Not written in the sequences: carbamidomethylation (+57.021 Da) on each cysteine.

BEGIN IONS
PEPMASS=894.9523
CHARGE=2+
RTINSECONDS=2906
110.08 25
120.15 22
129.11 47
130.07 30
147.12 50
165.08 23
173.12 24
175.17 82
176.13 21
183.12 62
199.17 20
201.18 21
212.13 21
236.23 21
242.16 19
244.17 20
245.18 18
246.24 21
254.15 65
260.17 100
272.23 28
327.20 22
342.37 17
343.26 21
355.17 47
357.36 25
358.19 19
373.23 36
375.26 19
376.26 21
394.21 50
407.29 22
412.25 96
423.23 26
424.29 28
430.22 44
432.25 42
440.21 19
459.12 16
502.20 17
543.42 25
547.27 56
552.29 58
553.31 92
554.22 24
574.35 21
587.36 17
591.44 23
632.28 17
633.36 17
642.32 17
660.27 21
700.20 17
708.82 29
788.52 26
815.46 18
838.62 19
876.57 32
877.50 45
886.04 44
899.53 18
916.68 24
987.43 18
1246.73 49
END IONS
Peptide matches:
#1 [Acetyl]-ASATGLGGTDQKIDGDLK	strong, 90%
Modified residues: acetylation on the N-terminus; Chemical formula: C74H125N21O30; Intensity explained: 51%; Cleavages seen: 14 of 17; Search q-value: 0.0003; Order not fixed by the main ion series: G7-D10
Interpreted peaks: 147.12 (y1), 260.17 (y2), 375.26 (y3), 432.25 (y4), 547.27 (y5), 660.27 (y6), 788.52 (y7), 916.68 (y8), 1246.73 (y12), 708.82 (y14(2+)), 838.62 (y17(2+)), 201.18 (b2), 272.23 (b3), 373.23 (b4), 430.22 (b5), 543.42 (b6), 129.11 (y1-H2O), 242.16 (y2-H2O), 642.32 (y6-H2O), 899.53 (y8-NH3), 183.12 (b2-H2O), 254.15 (b3-H2O), 355.17 (b4-H2O), 412.25 (b5-H2O), 173.12 (a2), 244.17 (a3), 886.04 (precursor-H2O(2+))

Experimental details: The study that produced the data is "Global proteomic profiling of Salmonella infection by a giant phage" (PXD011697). Sample origin: Salmonella phage SPN3US. Sample conditions: material: cells; medium: M9CA medium with glucose. Digestion enzyme: trypsin. For these measurements the instrument was Orbitrap Fusion Lumos. Fragment masses are of low resolution, good to about 0.5 m/z.